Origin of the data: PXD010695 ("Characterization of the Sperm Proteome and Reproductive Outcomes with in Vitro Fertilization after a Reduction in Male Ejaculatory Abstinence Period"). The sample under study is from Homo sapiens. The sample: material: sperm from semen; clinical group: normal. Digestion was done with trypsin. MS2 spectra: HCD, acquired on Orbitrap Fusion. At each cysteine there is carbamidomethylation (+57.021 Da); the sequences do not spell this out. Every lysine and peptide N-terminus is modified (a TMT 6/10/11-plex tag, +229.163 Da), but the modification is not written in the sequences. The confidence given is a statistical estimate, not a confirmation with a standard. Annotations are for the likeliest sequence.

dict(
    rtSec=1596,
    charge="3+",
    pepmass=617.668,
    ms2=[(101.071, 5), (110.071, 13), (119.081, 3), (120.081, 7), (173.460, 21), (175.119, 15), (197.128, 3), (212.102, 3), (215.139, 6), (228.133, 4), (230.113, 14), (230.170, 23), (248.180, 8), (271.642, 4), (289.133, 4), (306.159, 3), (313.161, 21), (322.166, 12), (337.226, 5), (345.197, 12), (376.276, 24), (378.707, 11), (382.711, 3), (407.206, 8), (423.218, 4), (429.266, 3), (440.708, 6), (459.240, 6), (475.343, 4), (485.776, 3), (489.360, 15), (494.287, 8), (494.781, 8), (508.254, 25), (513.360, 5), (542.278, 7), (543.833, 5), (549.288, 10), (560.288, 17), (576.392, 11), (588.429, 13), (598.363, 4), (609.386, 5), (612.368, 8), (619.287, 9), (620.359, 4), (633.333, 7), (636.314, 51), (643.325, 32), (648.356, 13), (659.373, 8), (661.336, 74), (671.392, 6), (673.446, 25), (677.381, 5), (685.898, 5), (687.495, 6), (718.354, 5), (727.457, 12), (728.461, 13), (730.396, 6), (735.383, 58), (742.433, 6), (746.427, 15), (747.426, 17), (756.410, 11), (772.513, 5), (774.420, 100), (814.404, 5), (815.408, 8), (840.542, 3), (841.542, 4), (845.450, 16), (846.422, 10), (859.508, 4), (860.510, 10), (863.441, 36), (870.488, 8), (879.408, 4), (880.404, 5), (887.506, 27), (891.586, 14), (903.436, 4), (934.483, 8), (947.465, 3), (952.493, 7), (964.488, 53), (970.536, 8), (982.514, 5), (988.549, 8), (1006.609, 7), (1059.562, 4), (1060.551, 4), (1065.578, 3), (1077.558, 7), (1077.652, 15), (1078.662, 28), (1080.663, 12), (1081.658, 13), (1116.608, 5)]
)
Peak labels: y1+ at 175.119 | y2+ at 306.159 | y3+ at 407.206 | y4+ at 508.254 | y5+ at 636.314 | y6+ at 735.383 | y7+ at 863.441 | y8+ at 964.488 | b1+ at 345.197 | b2+ at 459.240 | b3+ at 560.288 | b4+ at 661.336 | b5+ at 774.420 | b6+ at 887.506 | b7+ at 988.549 | b8+ at 1116.608 | y2-NH3+ at 289.133 | y5-NH3+ at 619.287 | y6-NH3+ at 718.354 | y7-H2O++ at 423.218 | y8-NH3+ at 947.465 | y9-H2O+ at 1059.562 | y9-NH3+ at 1060.551 | b3-H2O+ at 542.278 | b4-H2O+ at 643.325 | b5-H2O+ at 756.410 | b7-H2O+ at 970.536 | a5+ at 746.427 | a6+ at 859.508 | internal-TL-H2O at 197.128 | internal-TQ-H2O at 212.102 | internal-TL at 215.139 | internal-QV at 228.133 | internal-TQ at 230.113 | Q immonium at 101.071 | intact tag at 230.170
Top candidate: DNTTLLTQVQTTMR
Estimated confidence: near certain
Formula: C74[13C]4H136N21[15N]O27S
Monoisotopic mass: 1849.9771 Da
Share of listed intensity explained: 54%
Backbone bonds with an ion: 13 of 13
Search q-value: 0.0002
Protein match: Dynactin subunit 2 (DCTN2, Q13561)
Location: 366-379
Protein's organism: Homo sapiens
Observed mass: 1849.982 Da